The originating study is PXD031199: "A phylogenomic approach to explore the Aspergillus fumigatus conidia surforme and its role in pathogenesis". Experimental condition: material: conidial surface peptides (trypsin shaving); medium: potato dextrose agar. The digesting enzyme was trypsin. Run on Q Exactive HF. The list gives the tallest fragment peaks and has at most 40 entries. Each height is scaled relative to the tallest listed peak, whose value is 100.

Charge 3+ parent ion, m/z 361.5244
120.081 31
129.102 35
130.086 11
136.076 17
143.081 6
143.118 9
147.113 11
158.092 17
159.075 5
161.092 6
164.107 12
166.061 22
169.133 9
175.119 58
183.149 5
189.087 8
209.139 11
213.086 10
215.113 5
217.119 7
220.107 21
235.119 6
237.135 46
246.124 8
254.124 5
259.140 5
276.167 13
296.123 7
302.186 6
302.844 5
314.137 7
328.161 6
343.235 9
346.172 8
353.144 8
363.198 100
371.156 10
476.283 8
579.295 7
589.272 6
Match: EFSRSISTR
Assignment confidence: medium
Alternatives: VHPDTGISTR (very low)
Peak assignments (best match): y3 = 363.198, y1 = 175.119, immonium F = 120.081, y1-17 = 158.092, y2 = 276.167, y4 = 476.283, internal ST = 189.087, y3-17 = 346.172, internal ST-28 = 161.092, b5-18 = 589.272, y2-17 = 259.140